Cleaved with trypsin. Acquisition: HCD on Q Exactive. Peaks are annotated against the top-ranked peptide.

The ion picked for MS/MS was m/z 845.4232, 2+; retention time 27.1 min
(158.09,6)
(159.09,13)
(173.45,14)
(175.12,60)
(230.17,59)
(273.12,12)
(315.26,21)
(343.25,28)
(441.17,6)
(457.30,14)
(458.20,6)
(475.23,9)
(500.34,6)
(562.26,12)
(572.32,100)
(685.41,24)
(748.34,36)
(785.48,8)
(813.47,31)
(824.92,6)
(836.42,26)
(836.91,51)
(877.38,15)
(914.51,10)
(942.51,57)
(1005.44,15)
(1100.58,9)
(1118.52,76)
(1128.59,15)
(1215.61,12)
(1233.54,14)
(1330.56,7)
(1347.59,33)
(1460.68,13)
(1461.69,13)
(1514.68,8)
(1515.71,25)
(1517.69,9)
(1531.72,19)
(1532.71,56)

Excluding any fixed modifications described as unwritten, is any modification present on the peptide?
Yes, the peptide has a TMT 6/10/11-plex tag on the N-terminus.

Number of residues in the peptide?
It has 12 residues.

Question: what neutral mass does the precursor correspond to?
1688.832 Da, the result of (m/z minus 1.00728) times 2.

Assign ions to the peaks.
y1 +R at 175.12, y4 +GQD at 475.23, y5 +S at 562.26, y6 +W at 748.34, y7 +E at 877.38, y8 +Q at 1005.44, y9 +L at 1118.52, y10 +D at 1233.54, y11 +N at 1347.59, b1 +[TMT6plex]-L at 343.25, b2 +N at 457.30, b3 +D at 572.32, b4 +L at 685.41, b5 +Q at 813.47, b6 +E at 942.51, b7 +W at 1128.59, y1-NH3 at 158.09, y2-NH3 at 273.12, y4-NH3 at 458.20, y11-NH3 at 1330.56, a1 at 315.26, a6 at 914.51, parent-H2O++ at 836.42, parent-NH3++ at 836.91, immonium W at 159.09, whole tag at 230.17

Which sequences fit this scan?
  [TMT6plex]-LNDLQEWSGQDR (confidence 99%)

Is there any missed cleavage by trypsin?
The peptide contains none.

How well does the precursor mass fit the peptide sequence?
The mass error is -0.2 ppm, as the calculated m/z is 845.4233.

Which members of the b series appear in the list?
b1, b2, b3, b4, b5, b6 and b7.

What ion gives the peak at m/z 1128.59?
The signal at m/z 1128.59 is annotated b7: the first 7 residues (LNDLQEW), charge 1+.